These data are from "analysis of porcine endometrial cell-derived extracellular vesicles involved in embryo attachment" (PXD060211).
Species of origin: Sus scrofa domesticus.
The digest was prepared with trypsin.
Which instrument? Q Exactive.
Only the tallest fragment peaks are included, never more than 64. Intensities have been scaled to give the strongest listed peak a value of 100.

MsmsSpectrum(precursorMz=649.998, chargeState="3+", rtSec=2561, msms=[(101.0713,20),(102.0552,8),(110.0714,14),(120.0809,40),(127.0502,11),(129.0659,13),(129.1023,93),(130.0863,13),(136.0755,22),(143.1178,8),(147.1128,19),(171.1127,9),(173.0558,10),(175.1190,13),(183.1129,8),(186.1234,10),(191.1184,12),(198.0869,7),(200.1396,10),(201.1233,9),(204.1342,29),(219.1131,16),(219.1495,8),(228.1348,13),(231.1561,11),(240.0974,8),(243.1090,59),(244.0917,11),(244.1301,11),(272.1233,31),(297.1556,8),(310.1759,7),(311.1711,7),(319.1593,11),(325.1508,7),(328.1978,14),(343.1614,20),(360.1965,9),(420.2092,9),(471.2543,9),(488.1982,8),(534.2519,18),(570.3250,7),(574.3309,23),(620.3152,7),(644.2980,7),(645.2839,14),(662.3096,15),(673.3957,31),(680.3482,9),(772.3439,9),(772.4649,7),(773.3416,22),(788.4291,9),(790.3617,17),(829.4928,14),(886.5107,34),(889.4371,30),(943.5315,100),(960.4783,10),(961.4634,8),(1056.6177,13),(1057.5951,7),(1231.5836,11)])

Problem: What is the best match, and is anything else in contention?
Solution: GDVAFVKDQVVQQNTDGK
Assignment confidence: high, 99%

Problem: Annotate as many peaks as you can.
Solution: 147.1128 [y1], 204.1342 [y2], 319.1593 [y3], 420.2092 [y4], 534.2519 [y5], 662.3096 [y6], 790.3617 [y7], 889.4371 [y8], 1231.5836 [y11], 680.3482 [y12²⁺], 173.0558 [b2], 272.1233 [b3], 343.1614 [b4], 960.4783 [b9], 129.1023 [y1-H2O], 130.0863 [y1-NH3], 186.1234 [y2-H2O], 644.2980 [y6-H2O], 645.2839 [y6-NH3], 773.3416 [y7-NH3], 325.1508 [b4-H2O], 244.1301 [a3], 471.2543 [internal-VKDQ], 101.0713 [imm. Q], 120.0809 [imm. F]

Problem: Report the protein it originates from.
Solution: Serotransferrin (TF, P09571), residues 537 to 554 (not unique: other genes encoding it, 30).

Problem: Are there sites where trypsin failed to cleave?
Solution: missed=1; after K7.

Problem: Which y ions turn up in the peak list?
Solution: y1, y2, y3, y4, y5, y6, y7, y8, y11 and y12.